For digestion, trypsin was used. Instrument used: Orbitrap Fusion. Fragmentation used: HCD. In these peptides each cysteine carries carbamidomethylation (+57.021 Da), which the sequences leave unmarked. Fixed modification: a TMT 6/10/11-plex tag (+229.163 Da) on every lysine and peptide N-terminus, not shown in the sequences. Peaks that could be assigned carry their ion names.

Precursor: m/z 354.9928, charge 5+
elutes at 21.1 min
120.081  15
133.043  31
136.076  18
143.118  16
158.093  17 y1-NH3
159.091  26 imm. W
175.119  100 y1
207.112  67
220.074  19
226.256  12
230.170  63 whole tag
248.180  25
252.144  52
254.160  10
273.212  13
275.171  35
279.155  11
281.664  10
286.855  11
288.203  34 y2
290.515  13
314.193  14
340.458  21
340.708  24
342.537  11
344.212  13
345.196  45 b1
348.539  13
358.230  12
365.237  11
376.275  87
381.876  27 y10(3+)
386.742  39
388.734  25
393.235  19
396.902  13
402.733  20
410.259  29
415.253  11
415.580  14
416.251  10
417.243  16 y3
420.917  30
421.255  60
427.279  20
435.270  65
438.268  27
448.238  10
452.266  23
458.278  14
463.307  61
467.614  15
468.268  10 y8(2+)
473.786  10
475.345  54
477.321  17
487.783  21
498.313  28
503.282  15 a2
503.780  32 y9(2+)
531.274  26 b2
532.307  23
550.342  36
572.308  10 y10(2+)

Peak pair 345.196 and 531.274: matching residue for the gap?
The gap comes to 186.078. The residue that fits is tryptophan (W), residue mass 186.079.

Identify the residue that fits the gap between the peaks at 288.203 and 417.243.
A difference of 129.040 is observed; it matches glutamate (E), residue mass 129.043.

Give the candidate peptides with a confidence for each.
DWPHAGRPAHELR
Posterior probability: 98%

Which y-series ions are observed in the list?
y1, y2, y3, y8, y9 and y10.

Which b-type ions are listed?
b1 and b2.

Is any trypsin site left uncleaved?
None present.

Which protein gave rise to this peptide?
tRNA-splicing endonuclease subunit Sen34 (TSEN34, Q9BSV6), residues 208 to 220.